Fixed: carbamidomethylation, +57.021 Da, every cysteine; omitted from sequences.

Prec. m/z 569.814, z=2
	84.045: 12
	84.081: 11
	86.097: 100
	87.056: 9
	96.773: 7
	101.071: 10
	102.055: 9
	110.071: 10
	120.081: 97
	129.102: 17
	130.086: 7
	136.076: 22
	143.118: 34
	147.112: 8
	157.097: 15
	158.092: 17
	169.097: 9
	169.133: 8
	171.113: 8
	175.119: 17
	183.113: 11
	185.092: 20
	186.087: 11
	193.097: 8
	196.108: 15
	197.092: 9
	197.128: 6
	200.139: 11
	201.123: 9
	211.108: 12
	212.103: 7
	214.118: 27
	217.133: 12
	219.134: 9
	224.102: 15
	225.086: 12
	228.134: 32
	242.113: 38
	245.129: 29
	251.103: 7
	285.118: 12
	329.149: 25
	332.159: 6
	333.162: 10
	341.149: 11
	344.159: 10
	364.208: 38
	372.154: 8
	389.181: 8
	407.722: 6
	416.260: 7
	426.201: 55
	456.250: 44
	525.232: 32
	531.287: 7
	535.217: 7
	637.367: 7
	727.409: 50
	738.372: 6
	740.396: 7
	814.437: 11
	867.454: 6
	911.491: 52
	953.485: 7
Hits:
- INPSPVDLQR [0.99]
Modifications: none; Calculated mass: 1137.6142 Da; Intensity explained: 38%; Bond coverage: 6 of 9; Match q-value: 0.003; Neutral mass: 1137.613 Da; Cleavage: one end was not made by the enzyme
What each peak is:
| m/z | ion |
|---|---|
| 86.10 | immonium L/I |
| 911.49 | y8 |
| 727.41 | y6 |
| 456.25 | y8++ |
| 364.21 | y6++ |
| 228.13 | b2 |
| 175.12 | y1 |
| 158.09 | y1-NH3 |
| 84.05 | immonium Q-NH3 |
| 211.11 | b2-NH3 |
| 200.14 | a2 |
| 814.44 | y7 |
| 101.07 | immonium Q |
| 87.06 | immonium N |
| 531.29 | y4 |
| 416.26 | y3 |
| 407.72 | y7++ |

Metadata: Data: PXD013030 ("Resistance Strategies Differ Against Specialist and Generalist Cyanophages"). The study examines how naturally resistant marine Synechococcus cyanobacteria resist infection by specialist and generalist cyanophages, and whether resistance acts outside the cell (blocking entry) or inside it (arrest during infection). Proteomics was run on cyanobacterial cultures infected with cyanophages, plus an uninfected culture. Proteins extracted in 2% SDC with sonication, reduced, alkylated and digested twice with trypsin, desalted on C18 tips; label-free reverse-phase nanoLC (180 min gradient) on a Q Exactive Plus, positive mode, top-10 HCD. Conditions of this sample: organism: Synechococcus; treatment: cyanophage infection. Proteins were proteolysed with trypsin. These are HCD spectra.